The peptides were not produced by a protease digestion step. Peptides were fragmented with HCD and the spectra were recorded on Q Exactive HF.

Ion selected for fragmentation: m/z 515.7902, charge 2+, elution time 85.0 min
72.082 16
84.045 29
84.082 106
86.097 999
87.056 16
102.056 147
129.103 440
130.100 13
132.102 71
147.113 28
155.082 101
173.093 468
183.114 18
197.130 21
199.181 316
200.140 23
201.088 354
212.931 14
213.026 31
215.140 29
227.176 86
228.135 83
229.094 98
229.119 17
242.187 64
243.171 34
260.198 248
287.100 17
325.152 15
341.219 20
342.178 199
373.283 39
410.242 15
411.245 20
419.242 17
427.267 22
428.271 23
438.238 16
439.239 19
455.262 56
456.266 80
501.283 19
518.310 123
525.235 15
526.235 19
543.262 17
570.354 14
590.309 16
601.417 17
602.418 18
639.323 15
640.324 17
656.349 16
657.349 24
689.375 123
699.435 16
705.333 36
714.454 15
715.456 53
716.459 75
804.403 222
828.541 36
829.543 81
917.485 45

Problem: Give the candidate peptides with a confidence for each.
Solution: LLDGNPFRV
Estimated probability: 0.99

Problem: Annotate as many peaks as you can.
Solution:
518.310: y4
689.375: y6
804.403: y7
917.485: y8
227.176: b2
501.283: y4-NH3
199.181: a2
287.100: internal DGN
72.082: imm(V)
86.097: imm(L/I)
87.056: imm(N)

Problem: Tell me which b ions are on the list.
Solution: b2.

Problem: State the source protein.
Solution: Leucine-rich repeat-containing protein 40 (LRRC40, Q9H9A6), residues 571 to 579.

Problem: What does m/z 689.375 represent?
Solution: At m/z 689.375 the ion is y6, which denotes the last 6 residues (GNPFRV), charge 1+.